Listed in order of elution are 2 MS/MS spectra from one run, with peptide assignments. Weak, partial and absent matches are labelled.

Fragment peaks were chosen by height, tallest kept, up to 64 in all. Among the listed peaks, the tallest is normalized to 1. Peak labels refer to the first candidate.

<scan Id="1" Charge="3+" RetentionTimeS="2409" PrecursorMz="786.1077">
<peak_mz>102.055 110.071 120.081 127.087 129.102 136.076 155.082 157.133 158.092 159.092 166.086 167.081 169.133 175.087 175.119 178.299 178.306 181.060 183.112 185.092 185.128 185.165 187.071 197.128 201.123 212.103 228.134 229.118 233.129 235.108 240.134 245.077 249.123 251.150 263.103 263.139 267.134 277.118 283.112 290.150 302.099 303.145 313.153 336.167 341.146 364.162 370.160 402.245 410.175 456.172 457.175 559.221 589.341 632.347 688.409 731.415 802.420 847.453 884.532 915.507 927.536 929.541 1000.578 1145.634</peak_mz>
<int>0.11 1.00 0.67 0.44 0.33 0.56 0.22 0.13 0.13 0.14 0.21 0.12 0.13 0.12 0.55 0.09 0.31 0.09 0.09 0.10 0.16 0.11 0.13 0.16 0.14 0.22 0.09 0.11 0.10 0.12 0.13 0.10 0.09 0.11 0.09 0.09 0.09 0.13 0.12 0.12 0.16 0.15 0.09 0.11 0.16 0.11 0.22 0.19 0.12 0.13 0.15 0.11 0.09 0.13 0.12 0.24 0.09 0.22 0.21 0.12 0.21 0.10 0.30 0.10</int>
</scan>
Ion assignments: immonium H (110.07) | y1 (175.12) | y6 (731.42) | y8 (927.54) | b2 (185.13) | y1-17 (158.09) | y5 (632.35) | a2 (157.13) | immonium E (102.06) | b11 (1145.63)
Shortlist:
1. LAIVANPSHLEAVNPVVQGK[Carbamyl]TR: long shot

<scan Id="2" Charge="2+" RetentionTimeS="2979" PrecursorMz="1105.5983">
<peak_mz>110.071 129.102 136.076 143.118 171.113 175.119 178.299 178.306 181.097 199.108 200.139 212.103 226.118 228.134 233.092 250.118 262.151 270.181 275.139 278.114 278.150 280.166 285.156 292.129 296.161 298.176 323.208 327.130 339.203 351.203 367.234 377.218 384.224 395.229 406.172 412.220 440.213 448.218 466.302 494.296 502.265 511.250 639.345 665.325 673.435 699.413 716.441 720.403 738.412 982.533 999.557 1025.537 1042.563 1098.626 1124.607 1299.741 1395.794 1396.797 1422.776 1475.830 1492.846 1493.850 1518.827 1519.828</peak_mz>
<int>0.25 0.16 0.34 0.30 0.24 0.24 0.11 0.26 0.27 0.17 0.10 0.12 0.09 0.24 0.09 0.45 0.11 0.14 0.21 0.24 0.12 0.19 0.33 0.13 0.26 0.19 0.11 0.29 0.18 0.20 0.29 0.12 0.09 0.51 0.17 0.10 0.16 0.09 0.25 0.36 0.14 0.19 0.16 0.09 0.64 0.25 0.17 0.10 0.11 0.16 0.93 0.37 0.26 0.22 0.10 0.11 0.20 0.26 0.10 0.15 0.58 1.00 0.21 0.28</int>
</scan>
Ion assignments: no assignments
Shortlist: not identified

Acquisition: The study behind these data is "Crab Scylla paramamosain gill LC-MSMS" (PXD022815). Derived from Scylla paramamosain. Label-free proteomics of mud crab gills to study responses to low (5 ppt) and high (33 ppt) salinity compared with 25 ppt control, after 6 hours and 10 days of exposure. Three individuals per group were sampled. enzyme=trypsin. Instrument: Orbitrap Fusion Lumos, HCD.